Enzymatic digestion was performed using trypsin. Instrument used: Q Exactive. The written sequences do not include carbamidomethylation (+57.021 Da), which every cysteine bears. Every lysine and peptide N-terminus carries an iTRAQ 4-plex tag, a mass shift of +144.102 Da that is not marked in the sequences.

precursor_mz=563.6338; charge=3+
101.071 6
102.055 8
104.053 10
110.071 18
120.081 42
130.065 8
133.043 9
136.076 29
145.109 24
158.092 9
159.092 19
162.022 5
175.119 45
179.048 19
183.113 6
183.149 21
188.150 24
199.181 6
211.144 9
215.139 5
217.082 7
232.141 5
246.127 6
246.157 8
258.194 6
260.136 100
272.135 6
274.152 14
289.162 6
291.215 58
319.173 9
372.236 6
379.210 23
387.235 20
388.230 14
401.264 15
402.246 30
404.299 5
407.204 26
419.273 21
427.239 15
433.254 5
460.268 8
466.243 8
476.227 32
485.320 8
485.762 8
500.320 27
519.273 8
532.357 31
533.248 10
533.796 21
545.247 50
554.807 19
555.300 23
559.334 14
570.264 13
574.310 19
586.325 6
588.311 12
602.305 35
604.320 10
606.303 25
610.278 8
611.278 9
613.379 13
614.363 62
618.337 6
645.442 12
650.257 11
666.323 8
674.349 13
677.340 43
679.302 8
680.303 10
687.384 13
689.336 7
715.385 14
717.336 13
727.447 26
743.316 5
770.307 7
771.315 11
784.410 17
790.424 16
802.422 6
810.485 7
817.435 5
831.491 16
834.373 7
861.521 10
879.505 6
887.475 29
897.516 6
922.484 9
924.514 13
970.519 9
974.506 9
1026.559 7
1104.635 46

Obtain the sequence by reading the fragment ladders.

Precursor (3+) at m/z 563.6338: neutral mass 1687.880 Da.

The y-ion series, read from the C-terminus, with a start of 19.018 (water plus a proton):
y1 175.119: +156.101 = R
y 289.162: +114.043 = possibly N, or G + G
y 388.230: +99.068 = V
y 519.273: +131.043 = M
y 606.303: +87.030 = S
y 677.340: +71.037 = A
y 790.424: +113.084 = L/I
y 887.475: +97.051 = P
y 974.506: +87.031 = S
What is left from the last y ion to MH+: 714.38 = a gap of unknown composition

b ladder, starting at 1.007 for a proton, read from the N-terminus:
b1 232.141: +231.134 = S with the terminal +144.10
b2 319.173: +87.032 = S
b4 602.305: +283.132 = possibly P + W
b5 715.385: +113.080 = L/I
b6 802.422: +87.037 = S

Combined: SS<gap 283.132>LSPLASMV<gap 114.043>R. These steps give only the mass of each gap. Read L as L or I.

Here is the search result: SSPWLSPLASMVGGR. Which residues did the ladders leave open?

- PW: calculated 283.132, observed 283.132
- GG: calculated 114.043, observed 114.043
Total: 1687.884 Da calculated, 1687.880 Da from the precursor.

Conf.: very strong, 99%
Peak assignments:
y1 +R 175.119
y3 +GG 289.162
y4 +V 388.230
y5 +M 519.273
y5 2+ 260.136
y6 +S 606.303
y7 +A 677.340
y8 +L 790.424
y9 +P 887.475
y10 +S 974.506
b1 +S 232.141
b2 +S 319.173
b4 +PW 602.305
b5 +L 715.385
b6 +S 802.422
y1-NH3 158.092
y3-NH3 272.135
b6-H2O 784.410
a4 574.310
imm M 104.053
imm W 159.092
tag ion 145.109